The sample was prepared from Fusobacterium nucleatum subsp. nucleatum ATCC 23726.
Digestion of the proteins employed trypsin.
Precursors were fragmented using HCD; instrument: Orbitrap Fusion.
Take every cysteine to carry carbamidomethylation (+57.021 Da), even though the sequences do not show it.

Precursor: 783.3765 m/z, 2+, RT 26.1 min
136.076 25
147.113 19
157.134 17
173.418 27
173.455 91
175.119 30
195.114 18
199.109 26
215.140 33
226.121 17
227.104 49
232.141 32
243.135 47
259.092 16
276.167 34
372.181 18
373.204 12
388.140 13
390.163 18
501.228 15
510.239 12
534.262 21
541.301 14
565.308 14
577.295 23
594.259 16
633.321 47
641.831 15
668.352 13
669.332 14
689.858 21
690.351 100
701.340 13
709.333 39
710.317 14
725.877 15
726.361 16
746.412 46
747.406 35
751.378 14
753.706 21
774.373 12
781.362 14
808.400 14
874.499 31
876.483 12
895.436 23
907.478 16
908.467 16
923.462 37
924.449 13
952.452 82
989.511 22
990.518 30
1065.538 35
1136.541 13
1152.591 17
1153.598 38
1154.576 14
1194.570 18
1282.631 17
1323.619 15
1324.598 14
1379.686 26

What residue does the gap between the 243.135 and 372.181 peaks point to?
The gap equals 129.046 and corresponds to glutamate (E), which has a residue mass of 129.043.

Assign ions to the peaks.
175.119 y1, 232.141 y2, 510.239 y4, 709.333 y6, 808.400 y7, 895.436 y8, 952.452 y9, 1065.538 y10, 1194.570 y11, 1323.619 y12, 243.135 b2, 372.181 b3, 501.228 b4, 215.140 a2, 774.373 p-18(2+), 388.140 internal EEE, 136.076 Imm-Y

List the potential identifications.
{"IEEELGSVAQYN[Deamidated]GR": 0.95}